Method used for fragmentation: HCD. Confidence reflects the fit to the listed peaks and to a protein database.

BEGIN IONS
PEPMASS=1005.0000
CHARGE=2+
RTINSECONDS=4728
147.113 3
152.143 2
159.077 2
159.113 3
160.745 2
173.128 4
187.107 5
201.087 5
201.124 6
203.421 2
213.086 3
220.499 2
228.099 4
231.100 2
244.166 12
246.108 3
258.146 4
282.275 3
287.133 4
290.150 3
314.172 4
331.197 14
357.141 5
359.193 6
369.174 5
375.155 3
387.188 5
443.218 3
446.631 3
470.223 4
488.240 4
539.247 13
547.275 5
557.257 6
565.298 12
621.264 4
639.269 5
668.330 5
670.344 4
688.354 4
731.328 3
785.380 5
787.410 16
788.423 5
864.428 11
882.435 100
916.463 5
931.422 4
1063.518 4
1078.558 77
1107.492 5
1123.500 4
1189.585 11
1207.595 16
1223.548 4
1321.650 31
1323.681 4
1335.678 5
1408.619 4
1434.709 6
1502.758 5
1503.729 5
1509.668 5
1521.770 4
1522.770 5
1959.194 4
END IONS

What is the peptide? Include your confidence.
LSGTESLNEPVPGYSFSPK
Probability: 99%

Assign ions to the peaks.
147.113 -> y1+, 244.166 -> y2+, 331.197 -> y3+, 565.298 -> y5+, 785.380 -> y7+, 882.435 -> y8+, 1078.558 -> y10+, 1207.595 -> y11+, 1321.650 -> y12+, 1434.709 -> y13+, 1521.770 -> y14+, 201.124 -> b2+, 258.146 -> b3+, 359.193 -> b4+, 488.240 -> b5+, 688.354 -> b7+, 931.422 -> b9+, 314.172 -> y3-NH3+, 864.428 -> y8-H2O+, 1189.585 -> y11-H2O+, 1503.729 -> y14-H2O+, 470.223 -> b5-H2O+, 557.257 -> b6-H2O+, 670.344 -> b7-H2O+, 173.128 -> a2+, 159.077 -> GT internal, 213.086 -> TE-H2O internal, 228.099 -> SGT-H2O internal, 231.100 -> TE internal, 246.108 -> SGT internal, 1522.770 -> y14+ isotope

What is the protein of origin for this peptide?
CWF19-like protein 1 (CWF19L1, Q69YN2), residues 113 to 131.